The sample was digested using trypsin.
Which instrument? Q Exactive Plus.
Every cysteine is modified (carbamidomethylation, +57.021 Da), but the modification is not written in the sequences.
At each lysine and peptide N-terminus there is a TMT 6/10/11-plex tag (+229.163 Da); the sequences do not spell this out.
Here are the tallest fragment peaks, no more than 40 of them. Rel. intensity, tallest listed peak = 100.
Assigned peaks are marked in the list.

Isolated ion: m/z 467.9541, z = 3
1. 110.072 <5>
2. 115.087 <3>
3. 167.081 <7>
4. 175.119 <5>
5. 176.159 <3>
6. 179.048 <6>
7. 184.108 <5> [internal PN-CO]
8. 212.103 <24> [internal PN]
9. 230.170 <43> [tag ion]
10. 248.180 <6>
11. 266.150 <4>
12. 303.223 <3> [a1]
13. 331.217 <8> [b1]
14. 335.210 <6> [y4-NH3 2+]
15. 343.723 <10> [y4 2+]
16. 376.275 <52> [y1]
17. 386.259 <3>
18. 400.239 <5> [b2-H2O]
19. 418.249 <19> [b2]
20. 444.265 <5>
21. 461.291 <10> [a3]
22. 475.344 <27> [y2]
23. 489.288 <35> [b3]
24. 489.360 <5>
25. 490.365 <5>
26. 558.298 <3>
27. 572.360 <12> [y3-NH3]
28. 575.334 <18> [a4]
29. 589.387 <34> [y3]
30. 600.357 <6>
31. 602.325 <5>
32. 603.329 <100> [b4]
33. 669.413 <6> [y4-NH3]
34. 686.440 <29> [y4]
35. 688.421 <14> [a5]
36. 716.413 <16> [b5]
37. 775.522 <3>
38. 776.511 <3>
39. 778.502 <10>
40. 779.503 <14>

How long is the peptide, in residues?
Its length is 9 residues.

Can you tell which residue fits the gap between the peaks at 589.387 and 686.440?
The match is proline (P): gap 97.053, residue mass 97.053.

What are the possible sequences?
TSANLPNVK
Posterior probability: 0.99

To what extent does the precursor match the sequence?
With a calculated m/z of 467.9537, the error comes to +0.8 ppm.

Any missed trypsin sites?
Zero.

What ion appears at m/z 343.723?
The m/z 343.723 peak is y4 2+, meaning the last 4 residues (PNVK), charge 2+.